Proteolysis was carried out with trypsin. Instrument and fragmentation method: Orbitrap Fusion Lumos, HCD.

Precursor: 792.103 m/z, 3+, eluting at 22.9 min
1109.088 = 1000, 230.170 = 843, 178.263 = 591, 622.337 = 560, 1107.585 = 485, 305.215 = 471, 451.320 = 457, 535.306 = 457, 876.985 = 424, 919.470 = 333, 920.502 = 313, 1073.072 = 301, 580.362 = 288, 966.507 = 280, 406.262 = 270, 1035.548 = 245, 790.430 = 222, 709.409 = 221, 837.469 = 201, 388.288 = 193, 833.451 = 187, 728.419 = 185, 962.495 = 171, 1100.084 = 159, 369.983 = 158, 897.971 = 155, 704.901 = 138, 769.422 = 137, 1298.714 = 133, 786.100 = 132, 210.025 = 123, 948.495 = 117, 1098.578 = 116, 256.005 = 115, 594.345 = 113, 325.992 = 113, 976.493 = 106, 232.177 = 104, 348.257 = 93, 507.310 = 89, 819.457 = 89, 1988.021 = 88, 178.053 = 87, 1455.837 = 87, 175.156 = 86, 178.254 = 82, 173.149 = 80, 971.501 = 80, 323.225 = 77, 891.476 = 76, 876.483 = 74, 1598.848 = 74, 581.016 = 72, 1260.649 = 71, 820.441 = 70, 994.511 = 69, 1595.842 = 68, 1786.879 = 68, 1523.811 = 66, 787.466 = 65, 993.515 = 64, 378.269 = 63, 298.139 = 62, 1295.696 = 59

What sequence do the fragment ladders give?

The neutral mass of the precursor (m/z 792.103, 3+) is 2373.287 Da.

y ladder as read from the C-terminus, with water plus a proton (19.018) as the base:
y1 451.320: +432.302 = K(+304.21)
y2 580.362: +129.042 = E
y3 709.409: +129.047 = E
y4 837.469: +128.060 = Q
y5 966.507: +129.038 = E
y7 1455.837: +489.330 = a gap that fits G + K(+304.21) (order open)
From the end of the y ladder to the whole peptide (MH+): 918.46 = an open gap

b series, N-terminal residue first, counted from a proton (1.007):
b1 406.262: +405.255 = T with the terminal +304.21
b2 535.306: +129.044 = E
b3 622.337: +87.031 = S
b5 790.430: +168.093 = a gap that fits A + P (order open)
b6 919.470: +129.040 = E
b7 976.493: +57.023 = G

Between the cleavages of b 976.493 and y 966.507, by the precursor mass: 432.30 = K(+304.21)

From these steps alone: [TMTpro]-TES[168.093]EGK[TMTpro]EQEEK[TMTpro].

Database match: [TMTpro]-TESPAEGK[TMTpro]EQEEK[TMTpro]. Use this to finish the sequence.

The gap of 168.093 is PA, calculated 168.090.
Total: 2373.285 Da calculated, 2373.287 Da from the precursor.

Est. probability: 0.99
Fragment matches: y1 (451.320); y2 (580.362); y3 (709.409); y4 (837.469); y5 (966.507); y7 (1455.837); y7(2+) (728.419); y10(2+) (876.985); y11(2+) (920.502); b1 (406.262); b2 (535.306); b3 (622.337); b5 (790.430); b6 (919.470); b7 (976.493); b8(2+) (704.901); b9(2+) (769.422); b10(2+) (833.451); b11(2+) (897.971); b12(2+) (962.495); y4-18 (819.457); y4-17 (820.441); y5-18 (948.495); a1 (378.269); a2 (507.310); a3 (594.345); a6 (891.476); precursor-18(3+) (786.100); int(PAE) (298.139); int(PAEGK[TMTpro]) (787.466); whole tag (305.215)